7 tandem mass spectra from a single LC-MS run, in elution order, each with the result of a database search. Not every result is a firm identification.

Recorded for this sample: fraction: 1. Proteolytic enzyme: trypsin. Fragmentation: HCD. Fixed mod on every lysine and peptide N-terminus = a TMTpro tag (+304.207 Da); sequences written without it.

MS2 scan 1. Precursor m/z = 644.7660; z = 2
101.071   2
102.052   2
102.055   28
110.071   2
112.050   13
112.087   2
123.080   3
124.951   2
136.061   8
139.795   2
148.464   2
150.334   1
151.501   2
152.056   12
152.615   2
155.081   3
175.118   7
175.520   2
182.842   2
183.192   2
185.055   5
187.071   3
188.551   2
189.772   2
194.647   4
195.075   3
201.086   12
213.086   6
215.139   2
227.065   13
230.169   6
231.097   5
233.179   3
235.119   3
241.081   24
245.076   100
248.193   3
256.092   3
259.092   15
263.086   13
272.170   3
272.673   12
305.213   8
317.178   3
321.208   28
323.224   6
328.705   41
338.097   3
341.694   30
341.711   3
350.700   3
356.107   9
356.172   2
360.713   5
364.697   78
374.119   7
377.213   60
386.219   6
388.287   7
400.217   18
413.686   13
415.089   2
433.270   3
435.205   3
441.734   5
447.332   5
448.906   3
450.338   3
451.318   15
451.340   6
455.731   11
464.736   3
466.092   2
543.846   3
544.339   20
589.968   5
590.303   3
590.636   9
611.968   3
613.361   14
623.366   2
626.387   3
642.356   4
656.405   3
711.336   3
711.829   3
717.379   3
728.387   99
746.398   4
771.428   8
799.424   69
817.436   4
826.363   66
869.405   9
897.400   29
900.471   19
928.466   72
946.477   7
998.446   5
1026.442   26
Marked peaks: none
Peptide: unknown

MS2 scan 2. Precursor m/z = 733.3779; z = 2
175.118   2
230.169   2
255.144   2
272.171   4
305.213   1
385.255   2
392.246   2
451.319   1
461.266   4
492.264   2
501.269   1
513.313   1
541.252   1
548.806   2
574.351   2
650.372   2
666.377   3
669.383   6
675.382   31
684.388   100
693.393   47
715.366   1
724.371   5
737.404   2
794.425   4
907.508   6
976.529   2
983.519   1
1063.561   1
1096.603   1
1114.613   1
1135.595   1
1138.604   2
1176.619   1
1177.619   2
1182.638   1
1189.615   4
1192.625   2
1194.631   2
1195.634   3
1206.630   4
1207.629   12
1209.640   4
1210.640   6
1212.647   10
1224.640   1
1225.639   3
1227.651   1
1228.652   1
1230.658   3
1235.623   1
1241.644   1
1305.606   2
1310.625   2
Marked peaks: {"175.118": "y1+ +R", "272.171": "y2+ +P", "385.255": "y3+ +L", "513.313": "y4+ +Q", "650.372": "y5+ +H", "737.404": "y6+ +S", "794.425": "y7+ +G", "907.508": "y8+ +L", "392.246": "b1+ +S", "541.252": "b7++", "255.144": "y2-NH3+", "976.529": "y9-H3PO4+", "461.266": "b2-H3PO4+", "574.351": "b3-H3PO4+", "983.519": "b7-H3PO4+", "492.264": "b7-H3PO4++", "1096.603": "b8-H3PO4+", "548.806": "b8-H3PO4++", "684.388": "prec-H3PO4++", "724.371": "prec-H2O++", "305.213": "whole tag"}
Peptide: SS[Phospho]LGSHQLPR (good)

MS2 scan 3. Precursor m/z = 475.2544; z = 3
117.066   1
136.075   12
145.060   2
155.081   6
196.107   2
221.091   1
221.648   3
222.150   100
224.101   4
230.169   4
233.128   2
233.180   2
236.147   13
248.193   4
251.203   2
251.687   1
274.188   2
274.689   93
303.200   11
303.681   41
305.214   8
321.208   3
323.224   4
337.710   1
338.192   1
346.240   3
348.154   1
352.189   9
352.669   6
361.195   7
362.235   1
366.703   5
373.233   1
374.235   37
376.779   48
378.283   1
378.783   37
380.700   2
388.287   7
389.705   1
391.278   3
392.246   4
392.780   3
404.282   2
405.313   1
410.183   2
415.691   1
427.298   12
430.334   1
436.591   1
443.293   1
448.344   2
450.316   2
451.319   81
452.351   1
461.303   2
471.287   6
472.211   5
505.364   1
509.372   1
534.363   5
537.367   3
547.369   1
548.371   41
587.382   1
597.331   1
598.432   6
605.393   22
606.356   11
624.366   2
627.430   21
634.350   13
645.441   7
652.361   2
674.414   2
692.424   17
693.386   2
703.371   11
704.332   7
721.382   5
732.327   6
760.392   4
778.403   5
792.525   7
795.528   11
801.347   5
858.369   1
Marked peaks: {"451.319": "y1+ +K", "548.371": "y2+ +P", "274.689": "y2++", "605.393": "y3+ +G", "303.200": "y3++", "692.424": "y4+ +S", "472.211": "b1+ +S[Phospho]", "732.327": "b3+ +PY", "587.382": "y3-H2O+", "674.414": "y4-H2O+", "337.710": "y4-H2O++", "471.287": "b2-H3PO4+", "634.350": "b3-H3PO4+", "721.382": "b4-H3PO4+", "801.347": "b4-H2O+", "778.403": "b5-H3PO4+", "858.369": "b5-H2O+", "704.332": "a3+", "348.154": "internal PYS", "136.075": "imm Y", "305.214": "whole tag"}
Peptide: S[Phospho]PYSGPK (firm)

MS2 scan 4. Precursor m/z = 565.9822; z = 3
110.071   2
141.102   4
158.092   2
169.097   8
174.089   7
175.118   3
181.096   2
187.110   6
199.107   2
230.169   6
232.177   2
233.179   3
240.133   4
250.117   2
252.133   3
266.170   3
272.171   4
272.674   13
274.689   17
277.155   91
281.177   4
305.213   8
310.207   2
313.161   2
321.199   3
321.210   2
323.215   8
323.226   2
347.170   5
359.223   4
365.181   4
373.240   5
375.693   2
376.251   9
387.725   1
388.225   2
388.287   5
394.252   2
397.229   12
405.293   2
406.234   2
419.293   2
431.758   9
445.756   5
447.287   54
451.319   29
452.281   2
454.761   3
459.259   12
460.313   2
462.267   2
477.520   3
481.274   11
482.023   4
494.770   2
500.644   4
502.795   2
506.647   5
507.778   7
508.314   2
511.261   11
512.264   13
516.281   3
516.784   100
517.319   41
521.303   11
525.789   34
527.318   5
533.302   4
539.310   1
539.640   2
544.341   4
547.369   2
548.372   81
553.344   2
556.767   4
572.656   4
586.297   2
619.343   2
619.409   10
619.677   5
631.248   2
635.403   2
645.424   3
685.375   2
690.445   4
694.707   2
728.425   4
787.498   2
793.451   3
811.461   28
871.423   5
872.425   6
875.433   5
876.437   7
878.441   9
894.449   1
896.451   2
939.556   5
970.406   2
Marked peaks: {"451.319": "y1+ +K", "548.372": "y2+ +P", "274.689": "y2++", "619.409": "y3+ +A", "310.207": "y3++", "690.445": "y4+ +A", "787.498": "y5+ +P", "394.252": "y5++", "376.251": "b1+ +A", "447.287": "b2+ +A", "544.341": "b3+ +P", "728.425": "b5+ +PS", "811.461": "b6-H3PO4+", "419.293": "a2+", "240.133": "internal PAA", "631.248": "internal PPST[Phospho]PA", "305.213": "whole tag"}
Peptide: AAPPST[Phospho]PAAPK (good)

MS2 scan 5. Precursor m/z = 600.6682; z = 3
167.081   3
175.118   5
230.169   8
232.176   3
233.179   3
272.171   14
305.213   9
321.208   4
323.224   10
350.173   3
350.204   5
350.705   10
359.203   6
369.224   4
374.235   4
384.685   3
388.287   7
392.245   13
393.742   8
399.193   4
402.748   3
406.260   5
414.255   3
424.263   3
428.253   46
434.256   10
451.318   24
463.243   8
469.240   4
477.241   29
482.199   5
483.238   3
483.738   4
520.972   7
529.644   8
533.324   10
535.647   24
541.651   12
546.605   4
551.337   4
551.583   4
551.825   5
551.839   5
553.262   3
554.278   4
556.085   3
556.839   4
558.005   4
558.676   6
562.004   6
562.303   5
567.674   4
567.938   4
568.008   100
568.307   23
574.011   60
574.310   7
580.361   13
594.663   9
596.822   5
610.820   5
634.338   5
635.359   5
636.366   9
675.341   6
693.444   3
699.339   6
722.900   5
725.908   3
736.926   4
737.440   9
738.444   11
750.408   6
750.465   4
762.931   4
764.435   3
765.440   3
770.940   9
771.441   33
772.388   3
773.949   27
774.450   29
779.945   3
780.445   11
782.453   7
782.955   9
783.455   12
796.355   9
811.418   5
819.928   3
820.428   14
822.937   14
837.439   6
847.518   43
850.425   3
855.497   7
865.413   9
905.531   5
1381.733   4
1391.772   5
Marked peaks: {"451.318": "y1+ +K", "580.361": "y2+ +E", "693.444": "y3+ +I", "750.465": "y4+ +G", "847.518": "y5+ +P", "424.263": "y5++", "634.338": "y8++ +PRS[Phospho]", "434.256": "b1+ +E", "533.324": "b2+ +V", "393.742": "b4++ +PR", "477.241": "b5++ +S[Phospho]", "554.278": "b7++ +PG", "610.820": "b8++ +I", "675.341": "b9++ +E", "855.497": "b5-H3PO4+", "428.253": "b5-H3PO4++", "406.260": "a1+", "568.008": "prec-H3PO4+++", "594.663": "prec-H2O+++", "305.213": "whole tag"}
Peptide: EVPRS[Phospho]PGIEK (firm)

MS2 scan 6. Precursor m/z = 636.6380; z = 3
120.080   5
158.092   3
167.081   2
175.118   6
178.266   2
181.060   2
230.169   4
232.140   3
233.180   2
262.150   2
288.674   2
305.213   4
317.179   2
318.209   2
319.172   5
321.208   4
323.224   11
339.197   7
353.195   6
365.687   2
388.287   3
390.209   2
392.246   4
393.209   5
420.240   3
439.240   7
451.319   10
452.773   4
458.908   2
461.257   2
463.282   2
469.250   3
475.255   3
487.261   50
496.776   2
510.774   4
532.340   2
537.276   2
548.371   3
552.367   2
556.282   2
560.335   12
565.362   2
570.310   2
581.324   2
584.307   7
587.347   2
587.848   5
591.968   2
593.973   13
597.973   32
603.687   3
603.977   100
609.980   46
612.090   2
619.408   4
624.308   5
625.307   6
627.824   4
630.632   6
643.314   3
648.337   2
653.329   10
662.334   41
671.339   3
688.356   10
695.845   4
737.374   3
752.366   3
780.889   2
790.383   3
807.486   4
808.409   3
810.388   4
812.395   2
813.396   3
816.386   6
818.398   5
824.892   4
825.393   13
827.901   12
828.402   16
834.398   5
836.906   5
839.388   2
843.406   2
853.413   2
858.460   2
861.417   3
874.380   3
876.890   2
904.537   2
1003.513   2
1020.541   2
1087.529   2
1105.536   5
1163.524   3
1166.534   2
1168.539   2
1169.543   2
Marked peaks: {"175.118": "y1+ +R", "232.140": "y2+ +G", "319.172": "y3+ +S", "390.209": "y4+ +A", "487.261": "y5+ +P", "420.240": "b1+ +D", "288.674": "b2++ +R", "353.195": "b3++ +E", "475.255": "b5++ +PF", "1020.541": "b6+ +A", "510.774": "b6++", "584.307": "b7++ +F", "627.824": "b8++ +S", "158.092": "y1-NH3+", "469.250": "y5-H2O+", "556.282": "y6-H3PO4+", "643.314": "y7-H3PO4+", "790.383": "y8-H3PO4+", "861.417": "y9-H3PO4+", "1105.536": "y11-H3PO4+", "695.845": "y13-H3PO4++", "688.356": "b3-NH3+", "393.209": "b4-NH3++", "1003.513": "b6-NH3+", "662.334": "b9-H3PO4++", "818.398": "b13-H3PO4++", "392.246": "a1+", "603.977": "prec-H3PO4+++", "630.632": "prec-H2O+++", "120.080": "imm F", "305.213": "whole tag"}
Peptide: DREPFAFSS[Phospho]PASGR (firm)

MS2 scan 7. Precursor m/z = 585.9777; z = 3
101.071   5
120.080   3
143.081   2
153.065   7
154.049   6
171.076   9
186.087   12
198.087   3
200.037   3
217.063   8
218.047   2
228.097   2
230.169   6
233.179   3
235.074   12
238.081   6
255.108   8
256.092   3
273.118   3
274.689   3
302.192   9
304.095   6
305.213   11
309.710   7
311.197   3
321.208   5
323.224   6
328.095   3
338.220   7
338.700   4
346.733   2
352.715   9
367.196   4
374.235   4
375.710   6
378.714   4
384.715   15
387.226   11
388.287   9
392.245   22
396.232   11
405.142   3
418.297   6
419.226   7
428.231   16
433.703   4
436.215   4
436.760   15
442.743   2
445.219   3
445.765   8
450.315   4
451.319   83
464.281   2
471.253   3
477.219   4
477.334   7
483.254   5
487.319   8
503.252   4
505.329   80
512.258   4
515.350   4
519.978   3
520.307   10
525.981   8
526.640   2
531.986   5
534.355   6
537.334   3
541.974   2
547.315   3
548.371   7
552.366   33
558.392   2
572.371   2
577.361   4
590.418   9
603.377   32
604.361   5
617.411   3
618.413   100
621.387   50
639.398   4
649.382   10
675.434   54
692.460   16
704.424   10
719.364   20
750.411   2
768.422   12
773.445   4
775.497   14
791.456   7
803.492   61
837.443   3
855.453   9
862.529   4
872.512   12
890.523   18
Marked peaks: {"451.319": "y1+ +K", "552.366": "y2+ +T", "719.364": "y3+ +S[Phospho]", "433.703": "y4++ +M[Oxidation]", "477.219": "y5++ +S", "392.245": "b1+ +S", "505.329": "b2+ +L", "618.413": "b3+ +L", "675.434": "b4+ +G", "803.492": "b5+ +Q", "890.523": "b6+ +S", "534.355": "y2-H2O+", "621.387": "y3-H3PO4+", "311.197": "y3-H3PO4++", "768.422": "y4-H3PO4+", "384.715": "y4-H3PO4++", "855.453": "y5-H3PO4+", "428.231": "y5-H3PO4++", "445.219": "y5-CH4SO++", "487.319": "b2-H2O+", "872.512": "b6-H2O+", "477.334": "a2+", "590.418": "a3+", "775.497": "a5+", "862.529": "a6+", "186.087": "internal GQ", "217.063": "internal SM[Oxidation]-H2O", "235.074": "internal SM[Oxidation]", "255.108": "internal GQS-H2O", "273.118": "internal GQS", "101.071": "imm Q", "305.213": "whole tag"}
Peptide: SLLGQSM[Oxidation]S[Phospho]TK (good)